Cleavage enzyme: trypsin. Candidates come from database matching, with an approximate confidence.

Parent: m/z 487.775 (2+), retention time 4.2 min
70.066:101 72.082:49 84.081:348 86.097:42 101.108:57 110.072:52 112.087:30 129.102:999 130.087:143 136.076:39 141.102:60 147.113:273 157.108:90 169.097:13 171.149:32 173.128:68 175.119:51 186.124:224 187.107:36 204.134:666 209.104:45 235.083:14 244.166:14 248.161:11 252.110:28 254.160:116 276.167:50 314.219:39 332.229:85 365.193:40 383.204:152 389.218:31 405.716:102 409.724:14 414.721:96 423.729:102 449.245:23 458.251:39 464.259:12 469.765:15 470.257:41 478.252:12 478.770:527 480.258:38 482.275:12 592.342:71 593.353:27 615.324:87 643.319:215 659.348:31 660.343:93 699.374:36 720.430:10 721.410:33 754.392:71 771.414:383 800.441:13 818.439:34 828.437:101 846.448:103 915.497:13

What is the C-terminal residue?
Lysine, symbol K.

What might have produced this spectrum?
#1 RPEPYKGK - 0.99

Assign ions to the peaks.
Imm-P = 70.066, Imm-K-NH3 = 84.081, Imm-K = 101.108, Imm-R-NH3 = 112.087, y1-H2O = 129.102, y1-NH3 = 130.087, Imm-Y = 136.076, y1 = 147.113, y2-H2O = 186.124, y2-NH3 = 187.107, y2 = 204.134, b2 = 254.160, y3-H2O = 314.219, y3 = 332.229, b3-H2O = 365.193, b3 = 383.204, PYK internal = 389.218, b7-H2O++ = 405.716, y7++ = 409.724, b7++ = 414.721, prec-H2O++ = 478.770, b4 = 480.258, y5 = 592.342, a5 = 615.324, b5 = 643.319, b6-NH3 = 754.392, b6 = 771.414, a7 = 800.441, y7 = 818.439, b7 = 828.437

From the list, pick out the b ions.
b2, b3, b4, b5, b6 and b7.

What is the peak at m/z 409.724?
The signal at m/z 409.724 corresponds to y7++, namely the last 7 residues (PEPYKGK), charge 2+.